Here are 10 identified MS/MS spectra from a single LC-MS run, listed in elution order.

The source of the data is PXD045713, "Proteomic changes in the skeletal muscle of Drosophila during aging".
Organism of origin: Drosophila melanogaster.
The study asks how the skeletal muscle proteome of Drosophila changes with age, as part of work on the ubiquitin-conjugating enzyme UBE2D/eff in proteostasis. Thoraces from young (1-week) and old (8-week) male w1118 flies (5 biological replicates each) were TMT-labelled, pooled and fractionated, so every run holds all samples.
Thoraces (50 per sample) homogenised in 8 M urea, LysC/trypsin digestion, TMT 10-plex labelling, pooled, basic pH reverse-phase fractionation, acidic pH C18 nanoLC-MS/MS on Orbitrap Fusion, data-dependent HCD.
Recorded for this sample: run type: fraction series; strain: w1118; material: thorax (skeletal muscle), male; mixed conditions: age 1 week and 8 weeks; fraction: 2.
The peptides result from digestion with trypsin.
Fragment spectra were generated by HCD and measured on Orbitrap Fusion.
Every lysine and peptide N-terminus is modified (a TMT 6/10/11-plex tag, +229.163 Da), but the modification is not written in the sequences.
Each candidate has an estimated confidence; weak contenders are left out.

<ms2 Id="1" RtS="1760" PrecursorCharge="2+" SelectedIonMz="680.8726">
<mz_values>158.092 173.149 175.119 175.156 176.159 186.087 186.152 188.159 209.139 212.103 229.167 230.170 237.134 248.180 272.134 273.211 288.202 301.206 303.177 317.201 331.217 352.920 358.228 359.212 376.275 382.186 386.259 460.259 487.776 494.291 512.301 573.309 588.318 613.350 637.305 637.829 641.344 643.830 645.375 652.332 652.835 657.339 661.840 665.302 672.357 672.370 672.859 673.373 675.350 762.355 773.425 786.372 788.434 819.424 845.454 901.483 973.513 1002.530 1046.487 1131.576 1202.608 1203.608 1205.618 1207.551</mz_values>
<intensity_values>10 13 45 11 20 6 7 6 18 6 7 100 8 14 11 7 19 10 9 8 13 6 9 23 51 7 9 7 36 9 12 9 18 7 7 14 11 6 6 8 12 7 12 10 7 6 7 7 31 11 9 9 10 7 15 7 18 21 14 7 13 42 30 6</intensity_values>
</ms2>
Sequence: ETQSIGQVNR
Confidence: 99%
Alternative assignments: none close
Protein: LP02760p (Syx8, Q6NP24)
Location: 217-226
Peaks accounted for:
230.17 cleaved tag
175.12 y1
675.35 b4
359.21 b1
1002.53 y9
973.51 b7
588.32 b3
845.45 b6
331.22 a1
272.13 y2-NH3
788.43 b5
158.09 y1-NH3
773.43 y7
573.31 y5
460.26 b2
657.34 b4-H2O
901.48 y8
672.86 precursor-NH3++ isotope
672.36 precursor-NH3++

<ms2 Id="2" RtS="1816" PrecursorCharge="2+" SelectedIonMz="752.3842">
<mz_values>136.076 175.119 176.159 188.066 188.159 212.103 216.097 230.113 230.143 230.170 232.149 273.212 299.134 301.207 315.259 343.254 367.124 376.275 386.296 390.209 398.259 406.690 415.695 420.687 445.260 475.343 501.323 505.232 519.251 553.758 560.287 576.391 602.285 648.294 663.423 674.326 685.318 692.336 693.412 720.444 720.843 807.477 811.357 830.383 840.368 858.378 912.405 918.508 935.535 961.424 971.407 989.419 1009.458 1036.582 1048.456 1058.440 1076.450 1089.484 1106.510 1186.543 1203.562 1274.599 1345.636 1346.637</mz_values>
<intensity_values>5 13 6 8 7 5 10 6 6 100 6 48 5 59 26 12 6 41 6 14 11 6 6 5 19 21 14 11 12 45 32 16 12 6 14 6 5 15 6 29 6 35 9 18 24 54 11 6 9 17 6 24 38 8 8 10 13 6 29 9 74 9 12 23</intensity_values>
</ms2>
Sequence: APPPTYEESQR
Confidence: 99%
Alternative assignments: none close
Peaks accounted for:
230.17 cleaved tag
1203.56 y10
301.21 b1
273.21 a1
553.76 y9++
1009.46 y8
1106.51 y9
390.21 y3
175.12 y1
602.29 y10++
519.25 y4
505.23 y8++
398.26 b2
912.41 y7
811.36 y6
1186.54 y10-NH3
1089.48 y9-NH3
693.41 b5
648.29 y5
136.08 Imm-Y
685.32 PPPTYE internal

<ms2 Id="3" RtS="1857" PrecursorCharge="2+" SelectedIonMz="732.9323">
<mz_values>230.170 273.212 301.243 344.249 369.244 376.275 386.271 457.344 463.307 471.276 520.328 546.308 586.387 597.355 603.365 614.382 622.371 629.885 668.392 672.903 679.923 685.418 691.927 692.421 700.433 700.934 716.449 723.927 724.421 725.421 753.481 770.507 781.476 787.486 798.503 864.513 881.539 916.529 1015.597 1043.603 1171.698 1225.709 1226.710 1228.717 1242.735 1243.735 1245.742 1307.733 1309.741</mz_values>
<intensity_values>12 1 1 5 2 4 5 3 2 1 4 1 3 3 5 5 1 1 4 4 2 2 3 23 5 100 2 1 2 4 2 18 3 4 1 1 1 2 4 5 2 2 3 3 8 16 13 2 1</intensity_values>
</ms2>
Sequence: RVEAIM[Oxidation]GSK
Confidence: 90%
Alternative assignments: none close
Protein: Protein hu-li tai shao (hts, Q02645)
Location: 42-50
Peaks accounted for:
700.93 precursor-CH4SO++
770.51 a5
230.17 cleaved tag
386.27 b1
603.37 y4-CH4SO
614.38 b3
520.33 y3
376.28 y1
1015.60 y8-CH4SO
787.49 y6-CH4SO
668.39 b4-NH3
457.34 a2
586.39 a3
597.36 b3-NH3
781.48 b5-NH3
724.42 precursor-NH3++
916.53 y7-CH4SO
716.45 y5-CH4SO
463.31 y2
685.42 b4
723.93 precursor-H2O++
881.54 b6-CH4SO
798.50 b5

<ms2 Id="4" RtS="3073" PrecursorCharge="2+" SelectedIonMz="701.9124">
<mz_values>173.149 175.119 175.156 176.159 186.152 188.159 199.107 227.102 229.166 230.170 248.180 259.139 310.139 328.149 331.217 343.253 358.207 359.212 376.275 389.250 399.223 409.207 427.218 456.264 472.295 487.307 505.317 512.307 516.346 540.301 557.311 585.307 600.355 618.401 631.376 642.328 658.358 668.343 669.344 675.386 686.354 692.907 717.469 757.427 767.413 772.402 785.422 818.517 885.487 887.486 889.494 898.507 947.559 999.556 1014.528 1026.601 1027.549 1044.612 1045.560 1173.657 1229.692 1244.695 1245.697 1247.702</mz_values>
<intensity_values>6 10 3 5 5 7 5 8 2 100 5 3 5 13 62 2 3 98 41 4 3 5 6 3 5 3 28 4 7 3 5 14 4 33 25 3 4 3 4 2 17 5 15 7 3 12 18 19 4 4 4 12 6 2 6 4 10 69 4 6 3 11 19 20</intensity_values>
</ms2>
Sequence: EPETVLEK
Confidence: 99%
Alternative assignments: none close
Protein: Kismet, isoform C (kis, B7Z002)
Location: 1791-1798
Peaks accounted for:
230.17 cleaved tag
359.21 b1
1044.61 y7
331.22 a1
376.28 y1
618.40 y3
505.32 y2
818.52 y5
785.42 b5
686.35 b4
717.47 y4
585.31 b3
328.15 PET internal
898.51 b6
1027.55 b7
227.10 PE internal
757.43 a5
947.56 y6
427.22 PETV internal
310.14 PET-H2O internal
692.91 precursor-H2O++
557.31 a3
199.11 PE-CO internal
1026.60 y7-H2O
658.36 a4
669.34 PETVLE internal
767.41 b5-H2O
668.34 b4-H2O
540.30 PETVL internal
487.31 y2-H2O
456.26 b2
999.56 a7
Probable second peptide in the scan: EIQGDLEITR (2+, m/z 701.89): y1 175.12, y3 389.25, b2 472.30, b3 600.36, y5 631.38, b5 772.40, b6 885.49, b7 1014.53

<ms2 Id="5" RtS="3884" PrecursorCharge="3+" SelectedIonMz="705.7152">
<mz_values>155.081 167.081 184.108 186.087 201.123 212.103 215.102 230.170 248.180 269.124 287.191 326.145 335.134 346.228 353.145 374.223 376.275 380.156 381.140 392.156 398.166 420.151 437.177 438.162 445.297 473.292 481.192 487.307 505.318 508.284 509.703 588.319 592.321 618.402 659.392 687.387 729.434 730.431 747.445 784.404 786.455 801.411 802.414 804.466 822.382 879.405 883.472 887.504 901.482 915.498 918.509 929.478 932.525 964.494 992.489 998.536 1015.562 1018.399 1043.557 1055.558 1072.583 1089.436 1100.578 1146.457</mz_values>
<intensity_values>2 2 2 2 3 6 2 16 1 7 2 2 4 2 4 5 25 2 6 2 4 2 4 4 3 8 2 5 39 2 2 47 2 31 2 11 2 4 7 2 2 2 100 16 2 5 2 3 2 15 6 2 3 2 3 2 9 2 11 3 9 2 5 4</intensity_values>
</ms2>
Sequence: GSVDVDIQGPNGEIEK
Confidence: 99%
Alternative assignments: none close
Protein: Filamin-A (cher, Q9VEN1)
Location: 287-302
Peaks accounted for:
802.41 b6
588.32 b4
505.32 y2
618.40 y3
376.28 y1
804.47 y5
230.17 cleaved tag
915.50 b7
687.39 b5
1043.56 b8
1015.56 y7
1072.58 y8
473.29 b3
747.45 y4
269.12 GPN internal
212.10 PN internal
918.51 y6
374.22 b2
1100.58 b9
487.31 y2-H2O
398.17 PNGE internal
445.30 a3
887.50 a7
1055.56 y8-NH3
155.08 GP internal
215.10 VD internal
901.48 y6-NH3
729.43 y4-H2O
784.40 b6-H2O
287.19 b1
998.54 y7-NH3
326.15 GPNG internal
786.46 y5-H2O
508.28 y7++
659.39 a5
186.09 QG internal
346.23 a2
184.11 PN-CO internal

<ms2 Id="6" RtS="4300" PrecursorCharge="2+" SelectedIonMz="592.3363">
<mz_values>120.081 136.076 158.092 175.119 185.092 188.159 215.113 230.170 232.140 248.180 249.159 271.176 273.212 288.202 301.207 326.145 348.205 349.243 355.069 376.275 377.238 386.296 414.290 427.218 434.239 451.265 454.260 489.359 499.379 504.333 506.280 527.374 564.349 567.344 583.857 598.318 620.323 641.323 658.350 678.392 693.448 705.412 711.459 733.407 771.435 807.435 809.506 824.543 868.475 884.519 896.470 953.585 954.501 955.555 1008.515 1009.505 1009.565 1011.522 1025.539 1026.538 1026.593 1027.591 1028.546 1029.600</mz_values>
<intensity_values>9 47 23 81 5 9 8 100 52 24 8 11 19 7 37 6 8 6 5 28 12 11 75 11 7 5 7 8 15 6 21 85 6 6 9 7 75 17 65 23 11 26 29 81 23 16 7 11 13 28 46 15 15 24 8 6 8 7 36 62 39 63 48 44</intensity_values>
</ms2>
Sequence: FENLYIR
Confidence: 99%
Alternative assignments: none close
Protein: HECT-type E3 ubiquitin transferase (HUWE1, X2JF73)
Location: 1455-1461
Peaks accounted for:
230.17 cleaved tag
175.12 y1
733.41 b4
620.32 b3
136.08 Imm-Y
896.47 b5
705.41 a4
678.39 y5
158.09 y1-NH3
506.28 b2
807.44 y6
868.48 a5
377.24 b1
271.18 y2-NH3
120.08 Imm-F
288.20 y2
434.24 y3-NH3
349.24 a1
564.35 y4
451.27 y3
Probable second peptide in the scan: ALIPSLEGR (2+, m/z 592.86): y2 232.14, b2 414.29, b3 527.37, y6 658.35, b5 711.46, y7 771.44, b6 824.54, y8 884.52, b7 953.59

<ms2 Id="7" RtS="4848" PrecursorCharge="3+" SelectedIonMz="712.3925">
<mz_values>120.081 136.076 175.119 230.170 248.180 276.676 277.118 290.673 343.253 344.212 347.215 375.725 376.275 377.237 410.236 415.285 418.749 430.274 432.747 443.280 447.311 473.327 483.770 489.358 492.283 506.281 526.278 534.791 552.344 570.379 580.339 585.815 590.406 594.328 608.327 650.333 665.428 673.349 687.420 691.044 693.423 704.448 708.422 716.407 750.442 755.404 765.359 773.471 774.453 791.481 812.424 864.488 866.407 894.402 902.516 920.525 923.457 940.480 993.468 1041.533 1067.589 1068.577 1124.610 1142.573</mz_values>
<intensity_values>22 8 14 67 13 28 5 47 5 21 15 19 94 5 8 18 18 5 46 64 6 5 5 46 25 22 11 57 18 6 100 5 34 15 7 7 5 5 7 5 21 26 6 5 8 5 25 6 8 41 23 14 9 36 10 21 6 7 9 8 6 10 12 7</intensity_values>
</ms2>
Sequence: NVHIGNFGFESNTLK
Confidence: 99%
Alternative assignments: none close
Protein: Pseudouridylate synthase 7 homolog (Pus7, Q9VSK9)
Location: 302-316
Peaks accounted for:
580.34 b3
376.28 y1
230.17 cleaved tag
443.28 b2
534.79 b8++
290.67 b3++
432.75 b6++
489.36 y2
791.48 y5
590.41 y3
704.45 y4
506.28 b7++
120.08 Imm-F
344.21 b1
920.53 y6
693.42 b4
375.73 b5++
415.29 a2
552.34 a3
347.22 b4++
864.49 b6
1124.61 y8
526.28 b8-NH3++
902.52 y6-H2O
1068.58 b8
750.44 b5
774.45 y5-NH3
687.42 y4-NH3
608.33 b9++
1067.59 y7
773.47 y5-H2O
665.43 a4
277.12 FE internal

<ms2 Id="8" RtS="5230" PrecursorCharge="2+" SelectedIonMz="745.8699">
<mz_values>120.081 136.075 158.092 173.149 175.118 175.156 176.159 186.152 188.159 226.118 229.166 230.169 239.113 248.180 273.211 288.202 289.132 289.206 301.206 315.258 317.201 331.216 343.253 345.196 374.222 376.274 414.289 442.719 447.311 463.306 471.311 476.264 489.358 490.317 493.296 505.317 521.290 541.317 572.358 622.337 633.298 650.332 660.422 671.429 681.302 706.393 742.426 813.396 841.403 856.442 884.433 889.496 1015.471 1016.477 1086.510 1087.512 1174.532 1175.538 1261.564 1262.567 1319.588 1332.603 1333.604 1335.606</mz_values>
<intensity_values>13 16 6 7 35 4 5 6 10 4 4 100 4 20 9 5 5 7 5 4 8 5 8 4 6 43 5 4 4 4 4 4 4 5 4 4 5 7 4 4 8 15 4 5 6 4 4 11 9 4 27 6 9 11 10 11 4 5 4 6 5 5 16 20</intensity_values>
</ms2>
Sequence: SGFEYAMAVMR
Confidence: 99%
Alternative assignments: none close
Protein: Cytochrome P450 4g15 (Cyp4g15, Q9VYY4)
Location: 207-217
Peaks accounted for:
230.17 cleaved tag
175.12 y1
884.43 b6
136.08 Imm-Y
650.33 b4
120.08 Imm-F
813.40 b5
1016.48 b7 isotope
1087.51 b8 isotope
1086.51 b8
1015.47 b7
841.40 y7
317.20 b1
289.21 a1
158.09 y1-NH3
374.22 b2
289.13 y2-NH3
521.29 b3
1175.54 y10 isotope
622.34 a4
493.30 a3
1174.53 y10
476.26 y4
856.44 a6

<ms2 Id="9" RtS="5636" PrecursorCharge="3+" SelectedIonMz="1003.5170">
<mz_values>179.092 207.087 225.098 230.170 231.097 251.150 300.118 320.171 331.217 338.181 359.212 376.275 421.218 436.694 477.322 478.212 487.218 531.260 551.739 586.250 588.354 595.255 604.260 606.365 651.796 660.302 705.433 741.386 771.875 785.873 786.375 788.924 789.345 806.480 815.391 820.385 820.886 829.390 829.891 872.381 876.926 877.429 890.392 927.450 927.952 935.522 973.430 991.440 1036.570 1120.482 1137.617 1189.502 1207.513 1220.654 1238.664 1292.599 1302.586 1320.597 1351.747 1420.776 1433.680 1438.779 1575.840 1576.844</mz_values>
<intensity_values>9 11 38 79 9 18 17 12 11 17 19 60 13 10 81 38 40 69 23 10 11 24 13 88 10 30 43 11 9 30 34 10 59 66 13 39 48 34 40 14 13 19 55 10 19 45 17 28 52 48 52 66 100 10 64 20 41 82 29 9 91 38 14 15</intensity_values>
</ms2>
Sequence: EGDEETTESLLHSLTTTETVETK
Confidence: 90%
Alternative assignments: none close
Protein: Microtubule-associated protein futsch (futsch, Q9W596)
Location: 4510-4532
Peaks accounted for:
1207.51 b9
1433.68 b11
606.37 y3
1320.60 b10
477.32 y2
230.17 cleaved tag
531.26 b3
806.48 y5
1189.50 b9-H2O
1238.66 y9
376.28 y1
789.35 b5
890.39 b6
1137.62 y8
1036.57 y7
1120.48 b8
820.89 b13-H2O++ isotope
935.52 y6
705.43 y4
1302.59 b10-H2O
829.89 b13++ isotope
820.39 b13-H2O++
225.10 HS internal
1438.78 y11
829.39 b13++
786.38 b12++ isotope
785.87 b12++
660.30 b4
1351.75 y10
991.44 b7
1292.60 a10
927.95 b15-H2O++ isotope
359.21 b1
877.43 b14-H2O++ isotope
251.15 LH internal
973.43 b7-H2O
338.18 LHS internal
1576.84 y12 isotope
1575.84 y12
872.38 b6-H2O
876.93 b14-H2O++
320.17 LHS-H2O internal
588.35 y3-H2O
207.09 HS-H2O internal
331.22 a1
927.45 b15-H2O++
1220.65 y9-H2O
231.10 ET internal
1420.78 y11-H2O

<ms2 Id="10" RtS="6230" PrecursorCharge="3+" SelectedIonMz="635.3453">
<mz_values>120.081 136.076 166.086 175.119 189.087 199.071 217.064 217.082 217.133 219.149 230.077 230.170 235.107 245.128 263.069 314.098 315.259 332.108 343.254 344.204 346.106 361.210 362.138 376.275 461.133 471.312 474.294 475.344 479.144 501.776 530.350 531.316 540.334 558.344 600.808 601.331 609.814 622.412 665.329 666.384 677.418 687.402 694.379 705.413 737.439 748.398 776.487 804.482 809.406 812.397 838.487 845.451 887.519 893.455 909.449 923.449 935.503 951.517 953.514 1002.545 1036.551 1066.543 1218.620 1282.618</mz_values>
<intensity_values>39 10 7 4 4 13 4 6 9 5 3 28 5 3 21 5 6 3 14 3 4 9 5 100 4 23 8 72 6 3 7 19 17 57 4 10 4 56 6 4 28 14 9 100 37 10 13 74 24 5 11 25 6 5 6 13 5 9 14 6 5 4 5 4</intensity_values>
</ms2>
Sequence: IQSFVM[Oxidation]DTDFVK
Confidence: 99%
Alternative assignments: none close
Protein: Trifunctional enzyme subunit alpha, mitochondrial (Mtpalpha, Q9V397)
Location: 280-291
Peaks accounted for:
705.41 b4
376.28 y1
804.48 b5
475.34 y2
558.34 b3
622.41 y3
120.08 Imm-F
737.44 y4
677.42 a4
230.17 cleaved tag
471.31 b2
263.07 M[Oxidation]D internal
540.33 b3-H2O
343.25 b1
953.51 y6
687.40 b4-H2O
776.49 a5
199.07 DT-H2O internal
838.49 y5
951.52 b6
530.35 a3
1002.55 b7-CH4SO
315.26 a1
665.33 y9-NH3++
479.14 M[Oxidation]DTD internal
217.08 DT internal
887.52 b6-CH4SO
1218.62 b9-CH4SO
314.10 DTD-H2O internal
362.14 VM[Oxidation]D internal
235.11 SF internal
1036.55 y7-CH4SO
935.50 y6-H2O
1282.62 b9
1066.54 b7
189.09 DT-CO internal
332.11 DTD internal